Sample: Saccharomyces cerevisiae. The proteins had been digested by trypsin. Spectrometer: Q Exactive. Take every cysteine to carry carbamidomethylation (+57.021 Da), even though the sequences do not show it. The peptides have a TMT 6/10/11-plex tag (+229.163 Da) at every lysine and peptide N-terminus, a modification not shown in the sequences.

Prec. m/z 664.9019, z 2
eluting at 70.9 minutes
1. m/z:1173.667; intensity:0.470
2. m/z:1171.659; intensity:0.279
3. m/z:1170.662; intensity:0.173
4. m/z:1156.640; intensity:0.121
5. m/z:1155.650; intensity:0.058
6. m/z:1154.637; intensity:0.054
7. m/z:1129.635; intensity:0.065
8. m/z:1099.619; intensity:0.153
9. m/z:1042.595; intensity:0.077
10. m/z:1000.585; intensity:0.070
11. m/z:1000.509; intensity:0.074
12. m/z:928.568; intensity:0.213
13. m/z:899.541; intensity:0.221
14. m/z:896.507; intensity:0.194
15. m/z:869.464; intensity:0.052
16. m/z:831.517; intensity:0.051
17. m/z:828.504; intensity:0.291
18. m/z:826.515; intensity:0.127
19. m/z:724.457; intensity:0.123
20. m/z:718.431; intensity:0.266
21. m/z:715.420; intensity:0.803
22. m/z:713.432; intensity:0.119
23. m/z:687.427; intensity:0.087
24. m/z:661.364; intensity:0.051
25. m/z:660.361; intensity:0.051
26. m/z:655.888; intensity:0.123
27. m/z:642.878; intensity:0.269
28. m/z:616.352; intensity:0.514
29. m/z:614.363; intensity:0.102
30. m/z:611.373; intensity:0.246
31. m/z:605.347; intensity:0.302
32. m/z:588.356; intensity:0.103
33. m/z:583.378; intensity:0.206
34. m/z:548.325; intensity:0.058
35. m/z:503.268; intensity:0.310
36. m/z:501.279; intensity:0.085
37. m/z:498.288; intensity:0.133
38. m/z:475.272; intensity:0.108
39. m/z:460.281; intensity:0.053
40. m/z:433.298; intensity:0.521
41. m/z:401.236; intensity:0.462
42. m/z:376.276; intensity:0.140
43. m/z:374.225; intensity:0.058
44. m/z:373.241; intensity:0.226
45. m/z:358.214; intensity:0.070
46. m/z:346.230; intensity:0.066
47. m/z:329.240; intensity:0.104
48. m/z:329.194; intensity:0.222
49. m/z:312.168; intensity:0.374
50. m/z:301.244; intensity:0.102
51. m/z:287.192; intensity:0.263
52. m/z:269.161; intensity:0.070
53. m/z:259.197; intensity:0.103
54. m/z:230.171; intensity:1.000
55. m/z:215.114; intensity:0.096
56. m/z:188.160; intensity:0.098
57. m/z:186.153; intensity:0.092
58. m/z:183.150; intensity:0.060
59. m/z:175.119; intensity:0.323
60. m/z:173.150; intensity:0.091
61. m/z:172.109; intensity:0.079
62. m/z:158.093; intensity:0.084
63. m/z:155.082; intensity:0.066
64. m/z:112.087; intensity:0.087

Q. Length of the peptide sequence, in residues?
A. The peptide is 9 residues long.

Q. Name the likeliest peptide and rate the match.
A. GNPILGDGK
Confidence: near certain, 99%

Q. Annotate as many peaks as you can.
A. 230.171: tag ion, 259.197: a1, 287.192: b1, 373.241: a2, 376.276: y1, 401.236: b2, 433.298: y2, 498.288: b3, 548.325: y3, 583.378: a4, 605.347: y4, 611.373: b4, 718.431: y5, 724.457: b5, 831.517: y6, 896.507: b7, 928.568: y7

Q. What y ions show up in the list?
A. y1, y2, y3, y4, y5, y6 and y7.

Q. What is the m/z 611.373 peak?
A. Ion b4 is the peak at m/z 611.373: the first 4 residues (GNPI), charge 1+.